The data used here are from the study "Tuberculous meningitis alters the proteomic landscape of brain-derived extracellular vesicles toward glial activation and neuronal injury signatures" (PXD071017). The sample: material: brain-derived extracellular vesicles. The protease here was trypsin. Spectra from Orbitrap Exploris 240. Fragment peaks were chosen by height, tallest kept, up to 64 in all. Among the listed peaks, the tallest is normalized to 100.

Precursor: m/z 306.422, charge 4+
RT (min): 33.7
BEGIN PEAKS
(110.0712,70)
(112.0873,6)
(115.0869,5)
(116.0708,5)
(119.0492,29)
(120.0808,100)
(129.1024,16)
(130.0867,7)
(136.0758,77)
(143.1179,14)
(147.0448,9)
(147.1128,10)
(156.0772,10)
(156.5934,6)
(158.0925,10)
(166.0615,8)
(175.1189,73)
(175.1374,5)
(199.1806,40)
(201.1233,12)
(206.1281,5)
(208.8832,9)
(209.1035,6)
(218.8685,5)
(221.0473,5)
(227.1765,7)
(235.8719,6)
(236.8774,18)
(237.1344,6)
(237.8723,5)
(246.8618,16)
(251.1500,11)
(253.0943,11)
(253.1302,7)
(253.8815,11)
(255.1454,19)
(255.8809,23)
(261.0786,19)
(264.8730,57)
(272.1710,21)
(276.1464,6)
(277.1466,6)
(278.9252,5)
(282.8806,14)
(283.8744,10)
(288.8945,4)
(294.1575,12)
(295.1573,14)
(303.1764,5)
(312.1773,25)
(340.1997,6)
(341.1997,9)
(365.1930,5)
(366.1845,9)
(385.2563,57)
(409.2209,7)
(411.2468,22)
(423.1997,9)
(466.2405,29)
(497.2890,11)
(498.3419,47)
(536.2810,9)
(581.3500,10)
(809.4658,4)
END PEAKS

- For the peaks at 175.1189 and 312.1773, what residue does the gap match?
  Measured gap 137.0584 versus residue mass 137.0589: a match to histidine (H).

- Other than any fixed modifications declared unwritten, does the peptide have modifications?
  No reportable modification.

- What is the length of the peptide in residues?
  It contains 10 residues.

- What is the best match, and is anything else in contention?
  * YLHDLGIVHR (almost certain, 99%)

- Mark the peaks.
  136.08 -> imm(Y), 175.12 -> y(1), 110.07 -> imm(H), 312.18 -> y(2), 411.25 -> y(3), 158.09 -> y(1)-NH3, 581.35 -> y(5), 423.20 -> int. HDLG, 112.09 -> imm(R-NH3), 156.59 -> y(2) 2+, 206.13 -> y(3) 2+, 809.47 -> y(7)

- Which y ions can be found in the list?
  y1, y2, y3, y5 and y7.

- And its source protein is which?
  calcium/calmodulin-dependent protein kinase (CAMK1, G1TI79), residues 143 to 152.

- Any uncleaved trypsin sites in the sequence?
  None.

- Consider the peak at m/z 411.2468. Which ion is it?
  The peak at m/z 411.2468 is the ion y(3), which here means the last 3 residues (VHR), charge 1+.